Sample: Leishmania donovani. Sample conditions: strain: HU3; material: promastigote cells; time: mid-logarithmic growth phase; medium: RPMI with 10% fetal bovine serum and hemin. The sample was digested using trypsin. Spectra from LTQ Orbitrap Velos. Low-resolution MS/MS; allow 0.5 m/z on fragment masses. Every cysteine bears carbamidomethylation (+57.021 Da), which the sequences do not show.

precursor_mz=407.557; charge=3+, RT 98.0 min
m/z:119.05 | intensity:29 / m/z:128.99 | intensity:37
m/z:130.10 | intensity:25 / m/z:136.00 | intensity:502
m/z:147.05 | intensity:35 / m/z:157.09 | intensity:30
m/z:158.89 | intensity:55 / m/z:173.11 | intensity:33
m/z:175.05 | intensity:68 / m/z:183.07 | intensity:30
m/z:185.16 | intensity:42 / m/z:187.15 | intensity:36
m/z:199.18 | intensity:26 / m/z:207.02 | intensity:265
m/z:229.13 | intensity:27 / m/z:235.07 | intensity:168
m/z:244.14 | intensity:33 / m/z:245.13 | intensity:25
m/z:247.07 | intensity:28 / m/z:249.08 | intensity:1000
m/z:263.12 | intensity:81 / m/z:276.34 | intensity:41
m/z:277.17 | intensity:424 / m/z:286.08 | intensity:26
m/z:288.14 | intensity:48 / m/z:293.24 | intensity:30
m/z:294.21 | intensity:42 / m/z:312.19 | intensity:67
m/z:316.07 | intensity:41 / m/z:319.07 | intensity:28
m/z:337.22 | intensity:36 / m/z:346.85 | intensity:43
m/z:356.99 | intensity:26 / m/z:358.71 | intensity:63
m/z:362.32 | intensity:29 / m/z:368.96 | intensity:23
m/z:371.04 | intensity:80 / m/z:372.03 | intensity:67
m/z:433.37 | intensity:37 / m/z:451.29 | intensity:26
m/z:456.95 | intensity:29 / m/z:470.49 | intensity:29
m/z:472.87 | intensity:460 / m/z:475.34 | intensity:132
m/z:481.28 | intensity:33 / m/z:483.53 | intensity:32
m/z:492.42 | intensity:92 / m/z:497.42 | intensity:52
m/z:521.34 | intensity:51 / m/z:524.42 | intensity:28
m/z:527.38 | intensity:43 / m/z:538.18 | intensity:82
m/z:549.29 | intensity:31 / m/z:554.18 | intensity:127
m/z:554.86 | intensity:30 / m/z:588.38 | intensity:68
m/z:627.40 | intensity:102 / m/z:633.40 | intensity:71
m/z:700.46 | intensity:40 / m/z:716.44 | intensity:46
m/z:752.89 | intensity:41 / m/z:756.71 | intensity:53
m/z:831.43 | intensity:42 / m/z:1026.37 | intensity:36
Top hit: IYLDGALYHR 0.99
Modifications: none
Theoretical neutral mass: 1219.6350 Da
Explained intensity: 56%
Measured neutral mass: 1219.649 Da
Matched peaks: 136.00: imm(Y) | 249.08: a2 | 277.17: b2 | 294.21: y2-H2O | 312.19: y2 | 358.71: y6²⁺ | 362.32: a3 | 472.87: y8²⁺ | 475.34: y3 | 554.18: y9²⁺ | 588.38: y4 | 633.40: b6 | 716.44: y6 | 831.43: y7